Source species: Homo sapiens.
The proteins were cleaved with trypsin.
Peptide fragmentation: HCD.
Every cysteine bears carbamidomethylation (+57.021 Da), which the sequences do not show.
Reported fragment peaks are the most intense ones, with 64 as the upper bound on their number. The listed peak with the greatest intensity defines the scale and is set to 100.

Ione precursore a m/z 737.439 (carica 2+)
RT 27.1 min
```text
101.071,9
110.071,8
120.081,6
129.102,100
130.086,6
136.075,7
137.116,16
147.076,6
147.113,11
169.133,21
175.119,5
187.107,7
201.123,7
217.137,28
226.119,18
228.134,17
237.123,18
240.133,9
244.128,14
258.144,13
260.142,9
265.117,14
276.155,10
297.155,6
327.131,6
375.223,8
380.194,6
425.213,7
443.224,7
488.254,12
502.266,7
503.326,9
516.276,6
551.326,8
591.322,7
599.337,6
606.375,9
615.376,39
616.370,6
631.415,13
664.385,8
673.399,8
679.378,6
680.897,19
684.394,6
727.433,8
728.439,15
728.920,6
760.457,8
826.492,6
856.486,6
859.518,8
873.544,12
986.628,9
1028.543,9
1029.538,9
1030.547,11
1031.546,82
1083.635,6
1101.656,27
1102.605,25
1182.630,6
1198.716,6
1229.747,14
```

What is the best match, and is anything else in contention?
IMKDILEKKVEK 99%

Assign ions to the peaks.
129.102 [y1-H2O], 130.086 [y1-NH3], 147.113 [y1], 217.137 [a2], 258.144 [y2-H2O], 276.155 [y2], 375.223 [y3], 488.254 [b4], 503.326 [y4], 551.326 [y9(2+)], 606.375 [y10-H2O(2+)], 615.376 [y10(2+)], 631.415 [y5], 664.385 [b11(2+)], 680.897 [y11(2+)], 728.439 [precursor-H2O(2+)], 728.920 [precursor-NH3(2+)], 760.457 [y6], 873.544 [y7], 986.628 [y8], 1083.635 [y9-H2O], 1101.656 [y9], 1198.716 [b10], 1229.747 [y10]

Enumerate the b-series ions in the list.
b4, b10 and b11.

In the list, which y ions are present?
y1, y2, y3, y4, y5, y6, y7, y8, y9, y10 and y11.

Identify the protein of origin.
Heat shock protein HSP 90-alpha (HSP90AA1, P07900), residues 574 to 585.

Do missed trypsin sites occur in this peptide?
3, after K3, K8 and K9.